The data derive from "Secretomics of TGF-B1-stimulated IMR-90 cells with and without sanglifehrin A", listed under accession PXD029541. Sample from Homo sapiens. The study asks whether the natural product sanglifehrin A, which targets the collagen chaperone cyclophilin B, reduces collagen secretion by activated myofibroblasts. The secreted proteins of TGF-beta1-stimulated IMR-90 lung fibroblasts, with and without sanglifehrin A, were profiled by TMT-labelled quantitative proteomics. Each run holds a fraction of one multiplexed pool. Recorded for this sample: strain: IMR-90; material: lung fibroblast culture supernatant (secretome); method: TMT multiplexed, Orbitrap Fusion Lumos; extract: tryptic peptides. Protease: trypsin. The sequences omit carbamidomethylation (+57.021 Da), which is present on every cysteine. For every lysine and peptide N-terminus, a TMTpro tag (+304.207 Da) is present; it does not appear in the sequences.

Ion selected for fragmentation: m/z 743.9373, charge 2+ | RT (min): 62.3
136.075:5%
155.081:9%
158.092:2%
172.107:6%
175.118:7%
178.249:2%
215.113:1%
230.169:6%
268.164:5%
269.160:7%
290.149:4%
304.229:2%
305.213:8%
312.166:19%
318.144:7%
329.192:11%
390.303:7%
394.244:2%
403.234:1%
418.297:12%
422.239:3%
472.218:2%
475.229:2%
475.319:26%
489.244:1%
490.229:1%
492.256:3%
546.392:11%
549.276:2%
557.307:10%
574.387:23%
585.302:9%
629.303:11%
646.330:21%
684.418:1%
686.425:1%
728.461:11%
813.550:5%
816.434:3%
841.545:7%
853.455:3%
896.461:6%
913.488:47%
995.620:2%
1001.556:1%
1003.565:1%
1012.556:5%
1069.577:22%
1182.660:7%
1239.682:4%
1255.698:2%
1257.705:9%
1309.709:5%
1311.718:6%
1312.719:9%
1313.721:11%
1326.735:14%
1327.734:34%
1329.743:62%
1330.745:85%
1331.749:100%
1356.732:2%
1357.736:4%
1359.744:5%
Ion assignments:
175.118,y1 +R
329.192,y3 +PG
492.256,y4 +Y
549.276,y5 +G
646.330,y6 +P
816.434,y8 +GL
913.488,y9 +P
1012.556,y10 +V
1069.577,y11 +G
418.297,b1 +L
475.319,b2 +G
574.387,b3 +V
728.461,b5 +PG
841.545,b6 +L
995.620,b8 +PG
158.092,y1-NH3
215.113,y2-NH3
312.166,y3-NH3
475.229,y4-NH3
629.303,y6-NH3
896.461,y9-NH3
390.303,a1
546.392,a3
813.550,a6
268.164,internal PGL
318.144,internal PGY
422.239,internal PGLPG
472.218,internal PGYPG
585.302,internal PGLPGY
136.075,immonium Y
305.213,whole tag
Match: LGVPGLPGYPGR, 99%
Mods: only the fixed ones
Elemental formula: C63[13C]7H112N16[15N]2O17
Calculated monoisotopic mass: 1485.8628 Da
Precursor mass error: -1.9 ppm
Share of listed intensity explained: 42%
Bonds covered: 10 of 11
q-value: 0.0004
Precursor neutral mass: 1485.860 Da
Order not shown by the fragments: P10-G11